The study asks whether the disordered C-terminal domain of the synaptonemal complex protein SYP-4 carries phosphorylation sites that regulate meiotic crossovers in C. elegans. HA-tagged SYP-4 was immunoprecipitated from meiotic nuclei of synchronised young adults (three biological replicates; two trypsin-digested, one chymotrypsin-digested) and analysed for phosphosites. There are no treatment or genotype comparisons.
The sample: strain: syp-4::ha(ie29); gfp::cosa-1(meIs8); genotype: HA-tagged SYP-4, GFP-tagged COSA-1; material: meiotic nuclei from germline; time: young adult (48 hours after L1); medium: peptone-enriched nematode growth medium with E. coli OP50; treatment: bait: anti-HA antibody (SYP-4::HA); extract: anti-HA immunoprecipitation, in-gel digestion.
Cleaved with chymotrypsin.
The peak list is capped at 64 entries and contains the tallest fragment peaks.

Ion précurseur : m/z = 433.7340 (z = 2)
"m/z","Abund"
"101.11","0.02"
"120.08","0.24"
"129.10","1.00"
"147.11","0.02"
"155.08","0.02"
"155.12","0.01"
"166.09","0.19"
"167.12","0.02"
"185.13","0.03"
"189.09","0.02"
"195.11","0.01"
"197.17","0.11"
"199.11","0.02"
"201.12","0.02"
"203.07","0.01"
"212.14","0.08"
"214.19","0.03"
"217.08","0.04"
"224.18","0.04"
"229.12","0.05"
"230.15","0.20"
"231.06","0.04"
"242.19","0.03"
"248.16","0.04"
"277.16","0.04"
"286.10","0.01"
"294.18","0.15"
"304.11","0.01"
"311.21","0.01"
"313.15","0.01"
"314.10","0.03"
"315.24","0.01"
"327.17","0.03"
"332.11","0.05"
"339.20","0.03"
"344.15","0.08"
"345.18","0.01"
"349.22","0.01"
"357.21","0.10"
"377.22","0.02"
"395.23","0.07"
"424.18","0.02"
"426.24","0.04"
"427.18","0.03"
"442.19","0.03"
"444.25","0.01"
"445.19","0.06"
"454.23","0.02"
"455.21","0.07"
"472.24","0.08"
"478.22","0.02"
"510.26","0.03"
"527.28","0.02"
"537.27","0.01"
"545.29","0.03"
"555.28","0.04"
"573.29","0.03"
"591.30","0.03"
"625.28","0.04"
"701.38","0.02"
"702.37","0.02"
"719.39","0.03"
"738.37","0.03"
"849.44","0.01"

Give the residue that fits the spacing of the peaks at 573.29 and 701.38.
The residue mass of lysine (K) is 128.09, which matches the gap of 128.09.

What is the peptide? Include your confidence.
KLDDTKF (near certain)

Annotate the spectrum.
101.11: a1
120.08: imm. F
166.09: y1
214.19: a2
224.18: b2-H2O
242.19: b2
277.16: y2-NH3
294.18: y2
314.10: internal DDT-H2O
327.17: internal DTK-H2O
332.11: internal DDT
339.20: b3-H2O
344.15: internal LDD
345.18: internal DTK
357.21: b3
377.22: y3-H2O
395.23: y3
444.25: a4
445.19: internal LDDT
454.23: b4-H2O
455.21: b4-NH3
472.24: b4
510.26: y4
545.29: a5
555.28: b5-H2O
573.29: b5
625.28: y5
701.38: b6
738.37: y6

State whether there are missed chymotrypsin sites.
1 in total, after L2.